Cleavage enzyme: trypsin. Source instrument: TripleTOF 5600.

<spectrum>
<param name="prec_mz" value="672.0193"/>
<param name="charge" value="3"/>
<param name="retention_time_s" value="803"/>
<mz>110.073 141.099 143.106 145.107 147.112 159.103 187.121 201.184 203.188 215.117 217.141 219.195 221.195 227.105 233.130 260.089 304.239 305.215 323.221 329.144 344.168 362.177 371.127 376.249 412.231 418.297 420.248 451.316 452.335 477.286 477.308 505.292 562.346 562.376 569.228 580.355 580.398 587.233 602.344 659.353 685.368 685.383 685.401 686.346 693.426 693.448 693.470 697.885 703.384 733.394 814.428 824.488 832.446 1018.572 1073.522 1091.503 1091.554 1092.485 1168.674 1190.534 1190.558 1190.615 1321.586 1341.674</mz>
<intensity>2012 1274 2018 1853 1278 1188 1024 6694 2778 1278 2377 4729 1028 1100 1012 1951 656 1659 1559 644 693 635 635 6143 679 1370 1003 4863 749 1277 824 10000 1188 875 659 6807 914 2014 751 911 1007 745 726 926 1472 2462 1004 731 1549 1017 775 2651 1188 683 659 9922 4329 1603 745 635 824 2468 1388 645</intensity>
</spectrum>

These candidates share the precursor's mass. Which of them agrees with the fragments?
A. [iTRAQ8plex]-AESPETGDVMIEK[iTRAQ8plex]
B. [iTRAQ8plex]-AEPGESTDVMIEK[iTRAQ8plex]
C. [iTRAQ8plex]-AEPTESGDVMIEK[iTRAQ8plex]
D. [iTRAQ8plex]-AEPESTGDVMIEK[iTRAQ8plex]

C
Matched b and y ions stand at 7 for A, 8 for B, 10 for C and 8 for D.

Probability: 99%
Ions assigned: 260.089: int. SGD, 305.215: cleaved tag, 376.249: b1, 451.316: y1, 505.292: b2, 562.346: y2-H2O, 580.355: y2, 587.233: int. PTESGD, 602.344: b3, 685.383: b4-H2O, 693.448: y3, 703.384: b4, 814.428: b5-H2O, 824.488: y4, 832.446: b5, 1073.522: b8-H2O, 1091.503: b8